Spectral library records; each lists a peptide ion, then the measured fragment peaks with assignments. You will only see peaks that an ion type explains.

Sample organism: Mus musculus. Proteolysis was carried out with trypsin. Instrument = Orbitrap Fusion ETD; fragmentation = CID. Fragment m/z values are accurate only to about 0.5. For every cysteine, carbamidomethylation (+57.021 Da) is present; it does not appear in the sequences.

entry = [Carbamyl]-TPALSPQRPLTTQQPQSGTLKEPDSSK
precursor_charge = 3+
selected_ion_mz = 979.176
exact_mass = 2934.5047
# peak_mz|height|assignment
321.25|195|y3
533.25|652|y5
662.31|223|y6
687.58|1207|y13(2+)
790.48|220|y7
931.62|10000|y26(3+)
1021.77|275|y19(2+)
1061.56|371|y10
1062.57|215|y10 isotope
1148.61|321|y11
1149.64|203|y11 isotope
1202.42|1287|b22(2+)
1212.41|2046|y22(2+)
1255.95|2476|y23(2+)
1312.49|488|y24(2+)
1348.03|238|y25(2+)
1373.69|1160|y13
1374.64|939|y13 isotope
1562.80|499|b14
1563.83|503|b14 isotope
//
P(correct): 85%

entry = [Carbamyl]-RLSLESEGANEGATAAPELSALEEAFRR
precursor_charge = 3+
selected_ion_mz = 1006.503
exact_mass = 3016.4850
# peak_mz|height|assignment
339.85|1329|y5(2+)
625.39|1705|b5-NH3
745.09|1247|y13(2+)
830.99|1138|y15(2+)
841.45|1744|b7-NH3
858.54|1242|b7
895.24|8036|y17(2+)
959.66|1138|y18(2+)
969.38|928|b9-NH3
986.74|6921|b9
1016.65|1002|y19(2+)
1061.54|933|y9-NH3
1080.81|10000|y21(2+)
1145.25|1232|y22(2+)
1188.83|8072|y23(2+)
1212.59|1701|b11-NH3
1213.51|1177|b11-NH3 isotope
1229.58|1122|b11
1253.35|1583|y24(2+)
1400.73|4109|y12-NH3 or y27-H2O(2+)
1409.96|1601|y27(2+)
1417.74|1675|y12
1418.75|963|y12 isotope
//
P(correct): 85%